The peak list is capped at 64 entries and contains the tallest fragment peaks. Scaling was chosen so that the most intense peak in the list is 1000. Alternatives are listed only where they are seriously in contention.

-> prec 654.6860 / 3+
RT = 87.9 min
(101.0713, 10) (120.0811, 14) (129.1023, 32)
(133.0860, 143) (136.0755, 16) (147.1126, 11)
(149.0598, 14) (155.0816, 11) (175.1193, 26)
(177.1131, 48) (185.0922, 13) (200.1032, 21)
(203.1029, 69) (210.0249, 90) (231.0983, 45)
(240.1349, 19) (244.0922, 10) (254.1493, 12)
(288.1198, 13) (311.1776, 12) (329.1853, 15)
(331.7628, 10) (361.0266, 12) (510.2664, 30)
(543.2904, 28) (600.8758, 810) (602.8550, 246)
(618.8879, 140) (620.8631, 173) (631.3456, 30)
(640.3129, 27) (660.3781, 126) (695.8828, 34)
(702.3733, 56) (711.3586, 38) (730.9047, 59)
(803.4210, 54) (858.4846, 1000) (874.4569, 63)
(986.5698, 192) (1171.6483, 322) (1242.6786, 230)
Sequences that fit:
* TEGTIAFAGQKPTPQFLR (confidence 99%)
Modified residues: none; Chemical formula: C89H140N24O26; Calculated mass: 1961.0371 Da; Protein match: ABC transporter domain-containing protein (CHLRE_07g313250v5, A0A2K3DIH7); Neutral mass: 1961.036 Da; Residues whose order the peaks leave open: T1-E2, T4-I5, A6-F7, G9-Q10, P12-T13, P14-L17
Assignments: y7 (858.4846), y10 (1171.6483), y11 (1242.6786), y8 (986.5698), y5 (660.3781), a2 (203.1029), y13^2+ (730.9047), b2 (231.0983), y1 (175.1193), Imm-F (120.0811), b3 (288.1198), Imm-Q (101.0713)

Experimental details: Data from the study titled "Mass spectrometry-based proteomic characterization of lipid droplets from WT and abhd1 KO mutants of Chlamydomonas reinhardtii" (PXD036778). The sample originates from Chlamydomonas reinhardtii. Recorded for this sample: material: isolated lipid droplets; treatment: nitrogen starvation; genotype: wild type. Protease used: trypsin. These spectra were measured on Q Exactive HF.